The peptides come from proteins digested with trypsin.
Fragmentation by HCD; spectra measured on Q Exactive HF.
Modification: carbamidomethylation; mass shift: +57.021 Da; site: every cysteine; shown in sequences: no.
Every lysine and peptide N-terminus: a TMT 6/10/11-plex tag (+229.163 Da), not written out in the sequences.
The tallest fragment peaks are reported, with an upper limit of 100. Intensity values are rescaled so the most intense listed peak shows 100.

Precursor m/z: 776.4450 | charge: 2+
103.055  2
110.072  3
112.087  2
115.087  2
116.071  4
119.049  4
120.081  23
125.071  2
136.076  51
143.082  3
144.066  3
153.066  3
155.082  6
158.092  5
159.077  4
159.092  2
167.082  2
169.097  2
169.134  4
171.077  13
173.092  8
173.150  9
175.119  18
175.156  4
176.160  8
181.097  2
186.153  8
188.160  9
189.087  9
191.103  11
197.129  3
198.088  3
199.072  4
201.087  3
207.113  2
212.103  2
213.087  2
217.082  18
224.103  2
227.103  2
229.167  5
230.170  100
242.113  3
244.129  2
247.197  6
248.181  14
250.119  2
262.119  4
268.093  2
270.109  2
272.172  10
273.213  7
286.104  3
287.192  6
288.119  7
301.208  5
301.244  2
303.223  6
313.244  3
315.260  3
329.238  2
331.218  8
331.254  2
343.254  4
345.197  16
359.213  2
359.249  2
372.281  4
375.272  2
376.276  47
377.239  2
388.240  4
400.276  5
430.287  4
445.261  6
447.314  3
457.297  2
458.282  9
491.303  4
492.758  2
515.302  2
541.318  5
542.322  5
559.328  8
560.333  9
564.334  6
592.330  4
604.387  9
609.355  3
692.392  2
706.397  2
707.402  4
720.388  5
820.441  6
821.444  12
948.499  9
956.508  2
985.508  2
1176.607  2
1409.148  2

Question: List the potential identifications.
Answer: TGGFQLDLDK (0.99)

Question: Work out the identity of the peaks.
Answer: 120.081 [imm. F], 230.170 [intact tag], 303.223 [a1], 331.218 [b1], 359.249 [y1-17], 376.276 [y1], 388.240 [b2], 445.261 [b3], 491.303 [y2], 564.334 [a4], 592.330 [b4], 604.387 [y3], 692.392 [a5], 720.388 [b5], 948.499 [b7], 1176.607 [b9]

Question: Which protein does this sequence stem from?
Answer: Uncharacterized protein (EMIHUDRAFT_351637, R1FR04), residues 329 to 338.

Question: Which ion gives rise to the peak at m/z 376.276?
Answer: Peak at m/z 376.276, assigned y1: the last residue (K), charge 1+.

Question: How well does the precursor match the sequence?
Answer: The error is +2.9 ppm relative to the theoretical m/z of 776.4428.

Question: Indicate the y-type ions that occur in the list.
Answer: y1, y2 and y3.